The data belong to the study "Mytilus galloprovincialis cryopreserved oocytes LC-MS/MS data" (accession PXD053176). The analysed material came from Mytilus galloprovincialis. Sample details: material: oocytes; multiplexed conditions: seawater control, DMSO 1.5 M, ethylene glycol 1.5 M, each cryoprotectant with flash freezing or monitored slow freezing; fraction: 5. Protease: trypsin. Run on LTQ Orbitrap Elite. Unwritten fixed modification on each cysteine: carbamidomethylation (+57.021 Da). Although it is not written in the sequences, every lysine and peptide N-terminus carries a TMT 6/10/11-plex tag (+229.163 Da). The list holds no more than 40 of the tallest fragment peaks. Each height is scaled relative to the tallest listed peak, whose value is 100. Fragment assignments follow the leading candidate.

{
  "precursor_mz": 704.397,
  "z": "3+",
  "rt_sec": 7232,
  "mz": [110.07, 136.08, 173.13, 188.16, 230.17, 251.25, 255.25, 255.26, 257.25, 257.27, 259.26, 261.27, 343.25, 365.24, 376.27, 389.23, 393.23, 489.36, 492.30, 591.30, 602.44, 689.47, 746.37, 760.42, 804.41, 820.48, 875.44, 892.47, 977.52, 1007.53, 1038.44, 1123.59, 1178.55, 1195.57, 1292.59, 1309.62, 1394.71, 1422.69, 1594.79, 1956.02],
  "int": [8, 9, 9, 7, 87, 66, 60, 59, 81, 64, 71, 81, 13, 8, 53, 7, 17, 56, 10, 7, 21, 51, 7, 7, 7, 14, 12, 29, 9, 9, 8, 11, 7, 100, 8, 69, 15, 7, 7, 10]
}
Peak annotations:
376.27	y_1 +K
489.36	y_2 +L
602.44	y_3 +I
689.47	y_4 +S
343.25	b_1 +I
389.23	b_4^2 +YRD
892.47	b_5 +D
1195.57	b_8 +STD
1309.62	b_9 +N
1422.69	b_10 +I
760.42	b_4-NH3
875.44	b_5-NH3
1178.55	b_8-NH3
1292.59	b_9-NH3
746.37	b_11-H2O^2
1394.71	a_10
136.08	imm(Y)
230.17	whole tag
Suggested sequence: IYRDDSTDNISILK (confidence 0.99)
Molecular formula: C87[13C]8H157N21[15N]2O30
Calculated mass: 2110.1676 Da
Matched intensity: 47%
Bond coverage: 9 of 13
Neutral mass: 2110.169 Da
Order not shown by the fragments: Y2-D4, S6-D8